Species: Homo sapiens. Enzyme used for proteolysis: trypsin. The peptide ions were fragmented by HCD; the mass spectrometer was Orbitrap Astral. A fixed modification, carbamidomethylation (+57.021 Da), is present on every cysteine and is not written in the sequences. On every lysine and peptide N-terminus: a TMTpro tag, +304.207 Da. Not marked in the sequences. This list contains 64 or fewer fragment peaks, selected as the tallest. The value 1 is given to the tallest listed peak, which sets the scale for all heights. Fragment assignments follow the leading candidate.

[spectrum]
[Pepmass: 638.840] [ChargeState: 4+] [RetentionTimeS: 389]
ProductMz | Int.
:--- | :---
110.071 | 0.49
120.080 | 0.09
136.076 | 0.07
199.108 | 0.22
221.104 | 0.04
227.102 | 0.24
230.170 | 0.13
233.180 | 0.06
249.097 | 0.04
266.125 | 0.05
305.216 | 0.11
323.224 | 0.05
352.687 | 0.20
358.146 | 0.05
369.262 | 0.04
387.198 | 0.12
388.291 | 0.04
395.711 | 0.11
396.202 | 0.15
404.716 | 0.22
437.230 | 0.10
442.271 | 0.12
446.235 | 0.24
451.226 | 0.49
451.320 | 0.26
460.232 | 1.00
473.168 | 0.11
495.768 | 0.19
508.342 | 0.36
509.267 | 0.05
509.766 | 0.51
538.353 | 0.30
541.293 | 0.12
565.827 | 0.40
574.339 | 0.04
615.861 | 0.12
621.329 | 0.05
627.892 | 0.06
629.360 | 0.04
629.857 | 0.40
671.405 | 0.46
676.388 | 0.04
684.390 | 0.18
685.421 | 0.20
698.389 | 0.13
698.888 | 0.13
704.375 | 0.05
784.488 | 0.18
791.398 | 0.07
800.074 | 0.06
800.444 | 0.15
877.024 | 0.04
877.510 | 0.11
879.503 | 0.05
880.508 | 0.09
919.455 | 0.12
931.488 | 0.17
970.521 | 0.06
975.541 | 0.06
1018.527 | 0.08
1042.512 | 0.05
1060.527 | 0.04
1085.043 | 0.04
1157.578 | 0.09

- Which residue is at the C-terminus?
  Lysine (K)

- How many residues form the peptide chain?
  13 residues.

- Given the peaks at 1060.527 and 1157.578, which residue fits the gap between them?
  Observed 97.051, residue mass 97.053, matched to proline (P).

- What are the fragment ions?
  y1 at 451.320; y2 at 538.353; y3 at 685.421; y4 at 800.444; y5 at 931.488; y6 at 1060.527; y7 at 1157.578; b1++ at 369.262; b4++ at 565.827; b5++ at 629.857; b6++ at 698.389; b8+++ at 541.293; y6-H2O at 1042.512; int PEM at 358.146; int PEMD at 473.168; imm. H at 110.071; imm. F at 120.080; tag ion at 305.216; b6++ iso1 at 698.888

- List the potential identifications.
  KFMDQHPEMDFSK (prob. 99%)

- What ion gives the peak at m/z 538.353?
  m/z 538.353 is due to y2, that is, the last 2 residues (SK), charge 1+.